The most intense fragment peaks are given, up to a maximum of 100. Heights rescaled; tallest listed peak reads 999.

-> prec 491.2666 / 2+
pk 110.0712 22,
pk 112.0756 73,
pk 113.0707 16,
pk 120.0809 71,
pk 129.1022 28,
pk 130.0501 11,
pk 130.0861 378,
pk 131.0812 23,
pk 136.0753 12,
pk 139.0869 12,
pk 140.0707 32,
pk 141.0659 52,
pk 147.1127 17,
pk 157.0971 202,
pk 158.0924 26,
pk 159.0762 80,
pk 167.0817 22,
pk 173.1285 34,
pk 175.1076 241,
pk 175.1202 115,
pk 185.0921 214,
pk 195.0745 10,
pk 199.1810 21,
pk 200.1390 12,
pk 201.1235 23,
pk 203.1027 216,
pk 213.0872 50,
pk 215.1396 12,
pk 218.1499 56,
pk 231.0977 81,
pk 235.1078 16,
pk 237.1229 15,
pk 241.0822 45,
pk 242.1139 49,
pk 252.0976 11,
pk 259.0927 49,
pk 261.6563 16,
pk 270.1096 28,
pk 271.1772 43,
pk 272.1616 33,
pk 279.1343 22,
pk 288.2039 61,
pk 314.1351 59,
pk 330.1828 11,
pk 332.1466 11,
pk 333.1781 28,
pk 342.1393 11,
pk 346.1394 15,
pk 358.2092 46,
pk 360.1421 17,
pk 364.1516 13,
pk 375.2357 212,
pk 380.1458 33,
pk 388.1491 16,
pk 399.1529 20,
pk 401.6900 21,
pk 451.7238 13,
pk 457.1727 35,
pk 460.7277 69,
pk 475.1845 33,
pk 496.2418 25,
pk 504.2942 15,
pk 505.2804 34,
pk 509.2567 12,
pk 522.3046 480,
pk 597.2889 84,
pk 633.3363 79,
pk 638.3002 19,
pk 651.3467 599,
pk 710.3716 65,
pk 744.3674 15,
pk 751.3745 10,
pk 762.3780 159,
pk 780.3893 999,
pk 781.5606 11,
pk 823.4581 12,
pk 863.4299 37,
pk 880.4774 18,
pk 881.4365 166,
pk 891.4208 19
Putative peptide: TGLITYDAK (prob. 0.90)
Chemical formula: C44H72N10O15; Intensity explained: 16%; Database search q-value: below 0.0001; Protein match: Possible arylsulfatase AtsD (Aryl-sulfate sulphohydrolase) (Arylsulphatase) (atsD, I6XVW9); Neutral mass: 980.519 Da; Order not fixed by the main ion series: none
Ions assigned: 129.1022 [y_1-H2O], 130.0861 [y_1-NH3], 131.0812 [a_2], 136.0753 [Imm-Y], 141.0659 [b_2-H2O], 147.1127 [y_1], 159.0762 [b_2], 200.1390 [y_2-H2O], 201.1235 [y_2-NH3], 218.1499 [y_2], 272.1616 [b_3], 333.1781 [y_3], 496.2418 [y_4], 597.2889 [y_5], 710.3716 [y_6], 823.4581 [y_7], 880.4774 [y_8]
Probable second peptide in the scan: TTEEFSIR [z=2] - 175.1202 [y_1], 203.1027 [b_2], 288.2039 [y_2], 332.1466 [b_3], 375.2357 [y_3], 522.3046 [y_4], 651.3467 [y_5], 780.3893 [y_6], 881.4365 [y_7]

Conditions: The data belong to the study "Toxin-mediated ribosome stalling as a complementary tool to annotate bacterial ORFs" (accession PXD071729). Species: Mycobacterium tuberculosis H37Rv. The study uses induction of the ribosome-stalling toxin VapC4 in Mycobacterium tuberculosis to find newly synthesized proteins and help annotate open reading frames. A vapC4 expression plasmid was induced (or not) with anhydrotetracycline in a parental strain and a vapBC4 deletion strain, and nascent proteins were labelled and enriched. Enzyme used for proteolysis: trypsin. Spectra from Orbitrap Eclipse.